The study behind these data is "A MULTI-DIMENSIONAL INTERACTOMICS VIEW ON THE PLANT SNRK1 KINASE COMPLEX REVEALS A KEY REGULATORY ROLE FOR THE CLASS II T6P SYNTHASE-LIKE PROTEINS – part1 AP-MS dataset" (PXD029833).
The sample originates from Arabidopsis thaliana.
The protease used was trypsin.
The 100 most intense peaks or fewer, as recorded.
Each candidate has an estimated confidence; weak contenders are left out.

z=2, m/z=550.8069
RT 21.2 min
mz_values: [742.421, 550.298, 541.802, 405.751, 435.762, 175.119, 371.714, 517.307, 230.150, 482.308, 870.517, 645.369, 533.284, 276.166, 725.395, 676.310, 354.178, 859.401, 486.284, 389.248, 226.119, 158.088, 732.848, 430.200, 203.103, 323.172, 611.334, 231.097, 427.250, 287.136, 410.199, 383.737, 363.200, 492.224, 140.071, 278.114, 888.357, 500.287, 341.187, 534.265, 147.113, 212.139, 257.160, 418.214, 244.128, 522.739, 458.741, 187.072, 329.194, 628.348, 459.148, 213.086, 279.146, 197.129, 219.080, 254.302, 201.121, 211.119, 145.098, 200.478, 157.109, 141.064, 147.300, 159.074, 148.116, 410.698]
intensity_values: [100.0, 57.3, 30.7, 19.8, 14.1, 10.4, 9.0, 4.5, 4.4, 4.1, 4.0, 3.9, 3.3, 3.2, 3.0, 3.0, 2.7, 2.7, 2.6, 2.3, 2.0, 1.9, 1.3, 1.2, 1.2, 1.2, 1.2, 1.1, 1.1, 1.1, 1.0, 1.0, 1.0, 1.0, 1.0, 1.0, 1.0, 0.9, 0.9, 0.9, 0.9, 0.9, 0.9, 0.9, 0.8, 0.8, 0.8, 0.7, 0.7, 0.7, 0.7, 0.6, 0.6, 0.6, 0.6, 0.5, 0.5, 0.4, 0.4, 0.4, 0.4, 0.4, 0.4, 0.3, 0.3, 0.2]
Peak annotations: 742.421 y6, 541.802 prec-H2O^2, 435.762 y7^2, 175.119 y1, 371.714 y6^2, 517.307 y4, 230.150 internal TK, 870.517 y7, 645.369 y5, 276.166 y2, 725.395 y6-NH3, 354.178 internal PQQ, 486.284 y8^2, 389.248 y3, 226.119 internal PQ, 203.103 a2, 231.097 b2, 427.250 y7-NH3^2, 363.200 y6-NH3^2, 500.287 y4-NH3, 341.187 b3-H2O, 212.139 internal TK-H2O, 628.348 y5-NH3, 213.086 b2-H2O, 157.109 y1-H2O
Ranked matches:
* ETKPQQLTR (0.99)
Molecular formula: C46H81N15O16
Calculated monoisotopic mass: 1099.5986 Da
Error: +0.6 ppm
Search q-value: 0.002
Residues the ladder does not order: none